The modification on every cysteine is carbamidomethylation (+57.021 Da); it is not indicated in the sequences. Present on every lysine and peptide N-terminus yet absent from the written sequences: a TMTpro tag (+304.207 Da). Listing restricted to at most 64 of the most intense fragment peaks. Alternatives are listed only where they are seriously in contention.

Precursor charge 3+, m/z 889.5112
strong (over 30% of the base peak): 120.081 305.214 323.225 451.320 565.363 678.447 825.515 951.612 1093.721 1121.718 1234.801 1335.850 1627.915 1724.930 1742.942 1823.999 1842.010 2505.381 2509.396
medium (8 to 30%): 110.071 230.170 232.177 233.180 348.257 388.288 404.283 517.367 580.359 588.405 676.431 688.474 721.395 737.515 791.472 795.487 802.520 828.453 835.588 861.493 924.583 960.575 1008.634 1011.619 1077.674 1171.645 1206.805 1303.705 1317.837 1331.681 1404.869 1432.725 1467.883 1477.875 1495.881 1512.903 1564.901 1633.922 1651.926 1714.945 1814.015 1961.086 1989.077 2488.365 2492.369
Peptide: KVDGLLTCCSVFINK [99%]
Modified residues: only the fixed ones; Backbone bonds with an ion: 13 of 14; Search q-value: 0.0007; Protein: N(G),N(G)-dimethylarginine dimethylaminohydrolase 1 (Ddah1, O08557); Residues: 267-281; Termini: one end was not made by the enzyme; Residues the ladder does not order: V2-D3
Annotated peaks: y1 (451.320), y2 (565.363), y3 (678.447), y4 (825.515), y5 (924.583), y6 (1011.619), y7 (1171.645), y8 (1331.681), y9 (1432.725), b1 (737.515), b3 (951.612), b4 (1008.634), b5 (1121.718), b6 (1234.801), b7 (1335.850), b8 (1495.881), b9(2+) (828.453), b10 (1742.942), b11 (1842.010), b12 (1989.077), b7-H2O (1317.837), b8-H2O (1477.875), b10-H2O (1724.930), b11-H2O (1823.999), a5 (1093.721), a6 (1206.805), a8 (1467.883), a10 (1714.945), a11 (1814.015), a12 (1961.086), imm(F) (120.081), whole tag (305.214)

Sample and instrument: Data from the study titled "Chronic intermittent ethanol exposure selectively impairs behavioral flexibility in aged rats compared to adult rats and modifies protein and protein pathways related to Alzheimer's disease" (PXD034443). Sample origin: Rattus norvegicus. Experimental condition: material: hippocampus; time: aged (70 weeks old at start); tmt mix: ethanol gavage and water gavage rats; fraction: 19. Digestion enzyme: trypsin. The experiment used Q Exactive HF as its mass spectrometer.